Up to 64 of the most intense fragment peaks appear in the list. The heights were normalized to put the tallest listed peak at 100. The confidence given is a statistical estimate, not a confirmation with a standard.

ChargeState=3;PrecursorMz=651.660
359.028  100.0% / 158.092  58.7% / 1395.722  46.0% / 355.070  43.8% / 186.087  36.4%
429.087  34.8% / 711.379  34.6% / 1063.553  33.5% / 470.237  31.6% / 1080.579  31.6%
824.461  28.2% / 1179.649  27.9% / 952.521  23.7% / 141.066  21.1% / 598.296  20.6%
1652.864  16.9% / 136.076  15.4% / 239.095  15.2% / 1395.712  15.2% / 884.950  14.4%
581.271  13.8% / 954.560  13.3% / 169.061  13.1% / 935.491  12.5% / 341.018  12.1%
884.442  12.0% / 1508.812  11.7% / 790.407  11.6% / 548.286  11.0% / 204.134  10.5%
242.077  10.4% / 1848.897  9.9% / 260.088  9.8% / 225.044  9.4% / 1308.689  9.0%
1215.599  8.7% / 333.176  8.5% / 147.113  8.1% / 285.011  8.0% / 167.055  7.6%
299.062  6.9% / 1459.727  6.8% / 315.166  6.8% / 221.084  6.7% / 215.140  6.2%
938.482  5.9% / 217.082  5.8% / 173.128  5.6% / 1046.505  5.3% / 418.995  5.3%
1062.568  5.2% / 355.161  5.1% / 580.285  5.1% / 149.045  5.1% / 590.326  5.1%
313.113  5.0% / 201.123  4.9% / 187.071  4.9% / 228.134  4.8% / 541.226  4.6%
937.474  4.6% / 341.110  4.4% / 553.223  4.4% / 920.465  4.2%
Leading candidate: NADGSISEVQQLIQHEGK
Chance of being right: 0.99
Molecular formula: C81H133N25O31; Calculated monoisotopic mass: 1951.9599 Da; Explained intensity: 59%; From protein: 6-phosphogluconolactonase (SAMN05444388_105195, A0A1M5P155); Location: 138-155; Precursor neutral mass: 1951.958 Da; Order taken from the database: N1-A2, G4-S5
Peak labels:
359.028  100.0% [?] / 158.092  58.7% [a2] / 1395.722  46.0% [y12] / 355.070  43.8% [?] / 186.087  36.4% [b2]
429.087  34.8% [?] / 711.379  34.6% [y6] / 1063.553  33.5% [y9-NH3] / 470.237  31.6% [y4] / 1080.579  31.6% [y9]
824.461  28.2% [y7] / 1179.649  27.9% [y10] / 952.521  23.7% [y8] / 141.066  21.1% [?] / 598.296  20.6% [y5]
1652.864  16.9% [y15] / 136.076  15.4% [?] / 239.095  15.2% [?] / 1395.712  15.2% [?] / 884.950  14.4% [y16 2+ 13C]
581.271  13.8% [y5-NH3] / 954.560  13.3% [?] / 169.061  13.1% [b2-NH3] / 935.491  12.5% [y8-NH3] / 341.018  12.1% [?]
884.442  12.0% [y16 2+] / 1508.812  11.7% [y13] / 790.407  11.6% [?] / 548.286  11.0% [?] / 204.134  10.5% [y2]
242.077  10.4% [int. DGS-H2O] / 1848.897  9.9% [?] / 260.088  9.8% [int. DGS] / 225.044  9.4% [?] / 1308.689  9.0% [y11]
1215.599  8.7% [?] / 333.176  8.5% [y3] / 147.113  8.1% [y1] / 285.011  8.0% [?] / 167.055  7.6% [?]
299.062  6.9% [?] / 1459.727  6.8% [?] / 315.166  6.8% [y3-H2O] / 221.084  6.7% [?] / 215.140  6.2% [?]
938.482  5.9% [?] / 217.082  5.8% [int. SE] / 173.128  5.6% [int. SI-CO] / 1046.505  5.3% [?] / 418.995  5.3% [?]
1062.568  5.2% [y9-H2O] / 355.161  5.1% [?] / 580.285  5.1% [y5-H2O] / 149.045  5.1% [?] / 590.326  5.1% [y10 2+]
313.113  5.0% [?] / 201.123  4.9% [int. SI] / 187.071  4.9% [int. AD] / 228.134  4.8% [int. VQ] / 541.226  4.6% [b6-NH3]
937.474  4.6% [?] / 341.110  4.4% [b4-NH3] / 553.223  4.4% [?] / 920.465  4.2% [?]

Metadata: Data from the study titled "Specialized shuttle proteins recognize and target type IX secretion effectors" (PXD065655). Sample origin: Flavobacterium johnsoniae. Sample conditions: strain: CJ1827 (streptomycin-resistant derivative of ATCC 17061); material: cell lysate; medium: Casitone Yeast Extract (CYE); extract: anti-GFP co-immunoprecipitation after DSSO cross-linking. The digesting enzyme was trypsin. The instrument was Q Exactive Plus. Charge deconvolution was applied to those fragments whose charge was readable.